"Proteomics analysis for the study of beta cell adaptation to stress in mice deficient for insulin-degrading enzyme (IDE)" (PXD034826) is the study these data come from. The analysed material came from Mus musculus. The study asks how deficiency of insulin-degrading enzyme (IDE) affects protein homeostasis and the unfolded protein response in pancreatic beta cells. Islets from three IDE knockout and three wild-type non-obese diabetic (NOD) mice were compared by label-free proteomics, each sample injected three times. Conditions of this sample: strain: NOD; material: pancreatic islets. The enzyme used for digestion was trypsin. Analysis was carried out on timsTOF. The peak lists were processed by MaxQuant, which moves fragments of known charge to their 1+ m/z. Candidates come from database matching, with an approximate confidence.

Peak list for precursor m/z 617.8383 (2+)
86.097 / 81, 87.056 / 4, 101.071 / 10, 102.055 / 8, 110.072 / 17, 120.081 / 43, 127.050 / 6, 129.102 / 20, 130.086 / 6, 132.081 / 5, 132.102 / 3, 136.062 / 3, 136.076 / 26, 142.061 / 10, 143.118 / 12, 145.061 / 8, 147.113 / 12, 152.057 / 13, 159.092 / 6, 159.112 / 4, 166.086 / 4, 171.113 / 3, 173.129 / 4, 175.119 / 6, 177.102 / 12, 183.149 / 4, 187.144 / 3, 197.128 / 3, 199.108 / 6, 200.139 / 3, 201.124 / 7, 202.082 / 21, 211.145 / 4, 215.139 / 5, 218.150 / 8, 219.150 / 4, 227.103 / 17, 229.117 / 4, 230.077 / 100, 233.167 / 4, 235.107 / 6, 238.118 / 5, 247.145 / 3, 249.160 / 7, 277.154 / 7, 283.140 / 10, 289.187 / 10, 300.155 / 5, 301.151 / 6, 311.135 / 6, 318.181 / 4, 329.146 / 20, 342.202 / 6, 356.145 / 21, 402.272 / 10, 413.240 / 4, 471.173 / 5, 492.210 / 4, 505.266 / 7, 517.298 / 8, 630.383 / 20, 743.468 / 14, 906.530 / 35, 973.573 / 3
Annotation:
| m/z | ion |
|---|---|
| 147.113 | y1 |
| 218.150 | y2 |
| 289.187 | y3 |
| 402.272 | y4 |
| 517.298 | y5 |
| 630.383 | y6 |
| 743.468 | y7 |
| 906.530 | y8 |
| 230.077 | b2 |
| 329.146 | b3 |
| 492.210 | b4 |
| 129.102 | y1-H2O |
| 130.086 | y1-NH3 |
| 200.139 | y2-H2O |
| 201.124 | y2-NH3 |
| 311.135 | b3-H2O |
| 145.061 | a1 |
| 202.082 | a2 |
| 301.151 | a3 |
| 229.117 | int LD |
| 249.160 | int YI-CO |
| 277.154 | int YI |
| 300.155 | int DLA |
| 342.202 | int ILD |
| 413.240 | int LDLA |
| 505.266 | int YILD |
| 86.097 | Imm-L/I |
| 136.076 | Imm-Y |
Best match: [+57.0215]-DGVYILDLAAK
Reliability: more likely than not, 65%
Also possible: D[+57.0215]GVYILDLAAK - less likely, 5%
The peaks do not settle the modification site.